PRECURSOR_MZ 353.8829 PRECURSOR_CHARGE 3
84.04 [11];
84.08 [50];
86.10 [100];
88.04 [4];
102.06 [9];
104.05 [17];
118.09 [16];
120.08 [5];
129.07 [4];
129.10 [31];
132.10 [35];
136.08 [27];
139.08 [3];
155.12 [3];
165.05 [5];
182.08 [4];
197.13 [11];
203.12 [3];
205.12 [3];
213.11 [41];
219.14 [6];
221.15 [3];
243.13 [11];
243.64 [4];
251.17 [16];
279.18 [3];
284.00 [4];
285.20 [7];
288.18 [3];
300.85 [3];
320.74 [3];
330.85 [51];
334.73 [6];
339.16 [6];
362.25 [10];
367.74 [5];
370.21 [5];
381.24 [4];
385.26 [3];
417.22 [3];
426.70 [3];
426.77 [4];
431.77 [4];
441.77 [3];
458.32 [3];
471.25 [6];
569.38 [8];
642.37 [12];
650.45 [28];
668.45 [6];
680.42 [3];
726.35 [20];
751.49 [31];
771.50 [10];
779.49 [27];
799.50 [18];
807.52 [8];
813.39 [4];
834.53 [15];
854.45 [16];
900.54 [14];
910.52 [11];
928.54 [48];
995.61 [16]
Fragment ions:
132.10	y1 +L
221.15	b4^2+
569.38	b5 +K
285.20	b5^2+
668.45	b6 +V
334.73	b6^2+
799.50	b7 +M
928.54	b8 +E
243.13	y2-H2O
650.45	b6-H2O
910.52	b8-H2O
129.10	a2
771.50	a7
900.54	a8
84.04	imm(E-H2O)
84.08	imm(K-NH3)
86.10	imm(L/I)
102.06	imm(E)
104.05	imm(M)
Peptide: GVRKKVMEL
Probability: 99%
Lower-ranked matches: none in contention
Modified residues: none
Molecular formula: C46H86N14O12S
Precursor mass error: -0.2 ppm
Explained intensity: 49%
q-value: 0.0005
Species: Homo sapiens
Neutral mass: 1058.627 Da
Residues whose order the peaks leave open: G1-K4

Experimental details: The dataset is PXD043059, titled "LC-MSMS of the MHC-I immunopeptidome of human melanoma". The biological source of the sample is Homo sapiens. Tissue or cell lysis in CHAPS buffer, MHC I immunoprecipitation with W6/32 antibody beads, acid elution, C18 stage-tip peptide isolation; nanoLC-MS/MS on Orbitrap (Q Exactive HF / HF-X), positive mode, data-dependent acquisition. Sample details: extract: MHC class I immunoprecipitated peptides. The spectra come from peptides that were not subjected to protease digestion.